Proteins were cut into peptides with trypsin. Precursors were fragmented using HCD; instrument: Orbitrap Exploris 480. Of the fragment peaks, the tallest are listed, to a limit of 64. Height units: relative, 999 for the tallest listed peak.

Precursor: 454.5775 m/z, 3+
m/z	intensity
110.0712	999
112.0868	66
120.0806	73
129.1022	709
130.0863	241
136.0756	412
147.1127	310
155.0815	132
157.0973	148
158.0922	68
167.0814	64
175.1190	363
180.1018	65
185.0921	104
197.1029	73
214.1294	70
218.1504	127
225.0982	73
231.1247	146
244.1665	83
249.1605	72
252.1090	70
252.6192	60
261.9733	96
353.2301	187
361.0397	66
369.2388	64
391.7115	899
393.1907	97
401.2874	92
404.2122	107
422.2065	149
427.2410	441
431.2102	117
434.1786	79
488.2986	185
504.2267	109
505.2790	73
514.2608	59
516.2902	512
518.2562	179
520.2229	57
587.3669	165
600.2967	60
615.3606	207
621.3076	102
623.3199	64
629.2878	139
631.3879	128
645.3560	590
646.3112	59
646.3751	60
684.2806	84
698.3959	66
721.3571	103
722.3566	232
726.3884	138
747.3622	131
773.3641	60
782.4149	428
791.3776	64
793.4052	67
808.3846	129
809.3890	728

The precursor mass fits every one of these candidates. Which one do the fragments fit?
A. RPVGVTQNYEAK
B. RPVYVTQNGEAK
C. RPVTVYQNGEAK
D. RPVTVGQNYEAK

Candidate B. Counting the matched b and y ions gives 3 for A, 9 for B, 7 for C and 4 for D.

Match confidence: 99%
Annotation:
  129.1022 y1-H2O
  516.2902 b4
  136.0756 imm(Y)
  147.1127 y1
  130.0863 y1-NH3
  615.3606 b5
  353.2301 b3
  488.2986 a4
  518.2562 y5
  587.3669 a5
  629.2878 y6-NH3
  747.3622 y7
  218.1504 y2
  404.2122 y4
  112.0868 imm(R-NH3)
  698.3959 b6-H2O
  646.3112 y6